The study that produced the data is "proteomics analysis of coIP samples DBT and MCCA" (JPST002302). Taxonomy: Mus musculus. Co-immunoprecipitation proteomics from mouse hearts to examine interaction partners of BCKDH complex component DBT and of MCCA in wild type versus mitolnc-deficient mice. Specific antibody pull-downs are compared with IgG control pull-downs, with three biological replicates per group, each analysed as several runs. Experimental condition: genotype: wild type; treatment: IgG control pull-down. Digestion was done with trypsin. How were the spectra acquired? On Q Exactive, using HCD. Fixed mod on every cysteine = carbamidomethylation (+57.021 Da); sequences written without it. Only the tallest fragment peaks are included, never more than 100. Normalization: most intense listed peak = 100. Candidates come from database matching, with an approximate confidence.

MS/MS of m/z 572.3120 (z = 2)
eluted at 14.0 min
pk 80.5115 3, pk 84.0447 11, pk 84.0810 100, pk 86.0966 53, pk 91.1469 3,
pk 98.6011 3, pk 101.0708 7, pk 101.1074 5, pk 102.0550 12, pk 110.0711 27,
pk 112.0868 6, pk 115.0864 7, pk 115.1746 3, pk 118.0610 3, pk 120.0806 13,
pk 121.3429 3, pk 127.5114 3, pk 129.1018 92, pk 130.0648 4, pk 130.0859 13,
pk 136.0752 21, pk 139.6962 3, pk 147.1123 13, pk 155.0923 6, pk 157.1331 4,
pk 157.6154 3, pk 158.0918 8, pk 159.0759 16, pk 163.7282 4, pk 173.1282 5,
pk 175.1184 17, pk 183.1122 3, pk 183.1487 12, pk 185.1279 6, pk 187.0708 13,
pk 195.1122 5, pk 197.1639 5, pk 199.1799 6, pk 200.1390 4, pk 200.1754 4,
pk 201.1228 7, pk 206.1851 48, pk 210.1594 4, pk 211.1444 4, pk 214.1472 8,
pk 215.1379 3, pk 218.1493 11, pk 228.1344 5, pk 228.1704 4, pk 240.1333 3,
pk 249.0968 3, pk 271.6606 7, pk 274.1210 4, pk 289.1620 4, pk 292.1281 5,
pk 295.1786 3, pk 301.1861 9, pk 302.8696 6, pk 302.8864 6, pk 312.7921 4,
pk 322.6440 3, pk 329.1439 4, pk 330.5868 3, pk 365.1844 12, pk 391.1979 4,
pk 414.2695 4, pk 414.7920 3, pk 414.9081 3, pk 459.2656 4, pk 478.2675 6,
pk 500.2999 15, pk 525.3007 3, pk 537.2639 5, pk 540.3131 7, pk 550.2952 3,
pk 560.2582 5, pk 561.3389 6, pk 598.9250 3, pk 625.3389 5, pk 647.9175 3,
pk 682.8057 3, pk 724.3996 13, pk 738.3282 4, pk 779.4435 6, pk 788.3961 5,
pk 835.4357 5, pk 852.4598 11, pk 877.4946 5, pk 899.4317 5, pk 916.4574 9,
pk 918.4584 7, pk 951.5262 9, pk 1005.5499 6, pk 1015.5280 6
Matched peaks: 147.1123 y1, 218.1493 y2, 365.1844 y3, 478.2675 y4, 625.3389 y5, 788.3961 y6, 916.4574 y7, 1015.5280 y8, 228.1704 b2, 779.4435 b6, 129.1018 y1-H2O, 130.0859 y1-NH3, 200.1390 y2-H2O, 201.1228 y2-NH3, 301.1861 y3-CH4SO, 414.2695 y4-CH4SO, 561.3389 y5-CH4SO, 724.3996 y6-CH4SO, 852.4598 y7-CH4SO, 899.4317 y7-NH3, 951.5262 y8-CH4SO, 210.1594 b2-H2O, 211.1444 b2-NH3, 101.1074 a1, 200.1754 a2, 540.3131 prec-CH4SO^2, 391.1979 internal VQY, 84.0447 imm. Q-NH3, 84.0810 imm. K-NH3, 86.0966 imm. L/I, 101.0708 imm. Q, 120.0806 imm. F, 136.0752 imm. Y
First choice: KVQYFIM[Oxidation]AK (prob. 99%)
Mods: oxidation on M7
Monoisotopic mass: 1142.6158 Da
Precursor error: -5.6 ppm
Share of listed intensity explained: 55%
Cleavages seen: 8 of 8
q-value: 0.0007
From protein: Laforin (Epm2a, Q9WUA5)
Organism: Mus musculus
Residues the ladder does not order: none